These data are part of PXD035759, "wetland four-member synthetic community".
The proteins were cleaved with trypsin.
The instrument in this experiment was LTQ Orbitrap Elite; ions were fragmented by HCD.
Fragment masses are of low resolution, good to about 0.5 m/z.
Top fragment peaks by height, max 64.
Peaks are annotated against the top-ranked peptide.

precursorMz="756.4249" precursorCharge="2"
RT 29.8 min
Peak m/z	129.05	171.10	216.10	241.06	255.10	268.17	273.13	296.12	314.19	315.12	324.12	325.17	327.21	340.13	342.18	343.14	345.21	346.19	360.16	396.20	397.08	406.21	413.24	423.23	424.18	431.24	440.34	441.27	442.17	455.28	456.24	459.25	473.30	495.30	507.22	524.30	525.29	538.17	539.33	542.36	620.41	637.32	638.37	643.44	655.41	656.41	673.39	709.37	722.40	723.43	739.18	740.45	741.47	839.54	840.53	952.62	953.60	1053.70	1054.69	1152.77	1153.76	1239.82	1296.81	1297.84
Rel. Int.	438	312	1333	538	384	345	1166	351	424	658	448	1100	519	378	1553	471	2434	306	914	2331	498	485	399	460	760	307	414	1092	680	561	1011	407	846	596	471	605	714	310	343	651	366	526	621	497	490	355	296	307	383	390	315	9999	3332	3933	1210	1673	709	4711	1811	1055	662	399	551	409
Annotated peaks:
129.05  y1-H2O
216.10  b2
255.10  b3-H2O
273.13  b3
327.21  y3-H2O
342.18  b4-H2O
345.21  y3
360.16  b4
431.24  a5
441.27  b5-H2O
455.28  y4-H2O
456.24  y4-NH3
459.25  b5
473.30  y4
542.36  b6-H2O
620.41  y12++
643.44  y6
655.41  b7-H2O
673.39  b7
722.40  y7-H2O
723.43  y7-NH3
740.45  y7
741.47  y7 isotope
839.54  y8
840.53  y8 isotope
952.62  y9
953.60  y9 isotope
1053.70  y10
1054.69  y10 isotope
1152.77  y11
1153.76  y11 isotope
1239.82  y12
1296.81  y13
1297.84  y13 isotope
Proposed sequence: TNGSVTIVPGIQPTK
How sure: 0.99
Other possibilities: none in contention
PTMs: none | Bond coverage: 10 of 14 | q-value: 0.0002 | Protein match: Cellulosome anchoring protein cohesin region (Ccel_0728, B8I7V0) | Species: Ruminiclostridium cellulolyticum | Observed mass: 1510.835 Da | Residues the ladder does not order: T1-N2, G10-I11, P13-K15